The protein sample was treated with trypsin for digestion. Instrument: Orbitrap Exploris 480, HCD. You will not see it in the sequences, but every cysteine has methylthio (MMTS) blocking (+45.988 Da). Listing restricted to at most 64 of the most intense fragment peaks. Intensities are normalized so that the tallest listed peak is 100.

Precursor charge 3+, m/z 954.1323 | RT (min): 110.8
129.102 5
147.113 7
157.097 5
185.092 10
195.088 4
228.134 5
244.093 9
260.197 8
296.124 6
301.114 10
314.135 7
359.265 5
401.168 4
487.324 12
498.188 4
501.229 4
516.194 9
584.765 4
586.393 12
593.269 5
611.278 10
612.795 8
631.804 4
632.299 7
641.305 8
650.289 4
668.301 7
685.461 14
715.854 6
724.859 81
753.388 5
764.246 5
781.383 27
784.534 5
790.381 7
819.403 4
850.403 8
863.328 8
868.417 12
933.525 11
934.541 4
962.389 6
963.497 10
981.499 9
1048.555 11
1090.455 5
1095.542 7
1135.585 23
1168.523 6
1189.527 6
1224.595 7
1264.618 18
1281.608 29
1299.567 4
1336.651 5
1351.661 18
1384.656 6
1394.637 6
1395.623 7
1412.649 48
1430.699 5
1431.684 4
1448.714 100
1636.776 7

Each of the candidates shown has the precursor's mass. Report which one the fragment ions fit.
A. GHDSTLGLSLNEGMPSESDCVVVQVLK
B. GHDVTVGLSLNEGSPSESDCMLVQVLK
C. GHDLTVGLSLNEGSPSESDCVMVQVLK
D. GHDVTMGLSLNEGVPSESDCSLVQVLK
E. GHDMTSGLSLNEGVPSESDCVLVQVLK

A

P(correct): 90%
Annotated peaks: y1-H2O = 129.10, y1 = 147.11, internal PS-CO = 157.10, internal PS = 185.09, b2 = 195.09, internal LN = 228.13, internal NE = 244.09, y2 = 260.20, internal PSE-H2O = 296.12, internal NEG = 301.11, internal PSE = 314.14, y3 = 359.27, internal PSES = 401.17, y4 = 487.32, internal PSESD = 516.19, y5 = 586.39, b6-H2O = 593.27, b6 = 611.28, b12++ = 612.80, b13-H2O++ = 632.30, b13++ = 641.31, b7-H2O = 650.29, b7 = 668.30, y6 = 685.46, y13-H2O++ = 715.85, y13++ = 724.86, a8 = 753.39, b8 = 781.38, y7 = 784.53, y14++ = 790.38, b9-H2O = 850.40, b9 = 868.42, y8 = 933.53, b10-H2O = 963.50, b10 = 981.50, y9 = 1048.56, b11 = 1095.54, y10 = 1135.59, b12 = 1224.60, y11 = 1264.62, b13 = 1281.61, y12 = 1351.66, a14 = 1384.66, b14-H2O = 1394.64, b14-NH3 = 1395.62, b14 = 1412.65, y13-H2O = 1430.70, y13-NH3 = 1431.68, y13 = 1448.71, y15 = 1636.78